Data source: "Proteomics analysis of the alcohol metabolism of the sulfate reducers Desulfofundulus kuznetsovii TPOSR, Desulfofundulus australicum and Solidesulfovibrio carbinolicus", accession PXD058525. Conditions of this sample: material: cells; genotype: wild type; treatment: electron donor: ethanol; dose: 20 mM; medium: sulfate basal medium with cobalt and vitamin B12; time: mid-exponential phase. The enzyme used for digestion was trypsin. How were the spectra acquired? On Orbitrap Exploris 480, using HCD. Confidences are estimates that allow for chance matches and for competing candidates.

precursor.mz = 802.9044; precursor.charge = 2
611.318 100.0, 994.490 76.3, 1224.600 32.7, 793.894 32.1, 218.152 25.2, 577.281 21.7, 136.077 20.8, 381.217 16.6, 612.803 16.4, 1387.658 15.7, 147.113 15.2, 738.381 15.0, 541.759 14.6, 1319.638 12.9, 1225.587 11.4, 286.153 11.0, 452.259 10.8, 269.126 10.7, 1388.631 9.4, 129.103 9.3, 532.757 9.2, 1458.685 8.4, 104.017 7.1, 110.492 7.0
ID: ERPLDPGTSEAAYAK [99%]
Modified residues: none
Calculated monoisotopic mass: 1603.7842 Da
Precursor error: +6.3 ppm
Share of listed intensity explained: 93%
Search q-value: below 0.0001
From protein: Peptidoglycan-associated lipoprotein (pal, A0A4V0YR22)
Protein positions: 147-161
Neutral mass: 1603.794 Da
Peak labels: [(147.11, "y(1)"), (218.15, "y(2)"), (381.22, "y(3)"), (452.26, "y(4)"), (994.49, "y(10)"), (1319.64, "y(13)"), (738.38, "y(14)(2+)"), (286.15, "b(2)"), (611.32, "b(5)"), (541.76, "b(10)(2+)"), (577.28, "b(11)(2+)"), (1224.60, "b(12)"), (612.80, "b(12)(2+)"), (1387.66, "b(13)"), (1458.69, "b(14)"), (129.10, "y(1)-18"), (269.13, "b(2)-17"), (532.76, "b(10)-18(2+)"), (793.89, "precursor-18(2+)"), (136.08, "immonium Y")]